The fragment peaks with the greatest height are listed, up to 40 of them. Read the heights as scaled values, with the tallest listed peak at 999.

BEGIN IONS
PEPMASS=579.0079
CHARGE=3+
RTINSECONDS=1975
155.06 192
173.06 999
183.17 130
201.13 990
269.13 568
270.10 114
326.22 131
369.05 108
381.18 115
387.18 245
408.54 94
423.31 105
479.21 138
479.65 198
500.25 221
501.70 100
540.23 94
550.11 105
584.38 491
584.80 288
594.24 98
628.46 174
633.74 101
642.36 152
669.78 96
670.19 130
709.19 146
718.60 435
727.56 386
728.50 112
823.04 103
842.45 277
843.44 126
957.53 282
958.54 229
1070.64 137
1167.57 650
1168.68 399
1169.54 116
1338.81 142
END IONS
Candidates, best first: {"TVVPGNPLDDVKLLVR": "99%"}
Mods: none
Chemical formula: C78H135N21O23
Theoretical neutral mass: 1734.0040 Da
Mass error: -1.2 ppm
Intensity explained: 67%
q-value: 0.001
Source protein: Geranylgeranyl diphosphate reductase, chloroplastic (CHLRE_01g050950v5, A8HNE8)
Location: 454-469
Measured neutral mass: 1734.002 Da
Residues the ladder does not order: T1-V2, G5-N6, L14-R16
Annotation: [(173.06, "a2"), (183.17, "b2-H2O"), (201.13, "b2"), (387.18, "y3"), (479.21, "y8++ or y13+++"), (500.25, "y4"), (540.23, "a6"), (584.38, "y10++"), (628.46, "y5"), (670.19, "y12++"), (718.60, "y13++"), (727.56, "y6"), (728.50, "y6 M+1"), (842.45, "y7"), (843.44, "y7 M+1"), (957.53, "y8"), (1070.64, "y9"), (1167.57, "y10"), (1168.68, "y10 M+1"), (1338.81, "y12")]

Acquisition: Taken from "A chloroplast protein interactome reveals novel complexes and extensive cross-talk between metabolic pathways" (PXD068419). The biological material was derived from Chlamydomonas reinhardtii. Cryo-ground cells, digitonin solubilization, anti-FLAG magnetic bead pull-down with 3xFLAG peptide elution, short SDS-PAGE, in-gel trypsin digestion; nanoLC C18 30-min gradient, Orbitrap Fusion Lumos DDA positive mode, HCD ion-trap MS2. Conditions of this sample: material: cells; genotype: expressing Venus-3xFLAG-tagged chloroplast protein; treatment: anti-FLAG affinity purification; medium: TP medium, air bubbling, 150 umol photons m-2 s-1 light; extract: FLAG pull-down eluate, in-gel tryptic digest. The digesting enzyme was trypsin. Spectra from Orbitrap Fusion Lumos. Fragment tolerance: 0.5 m/z.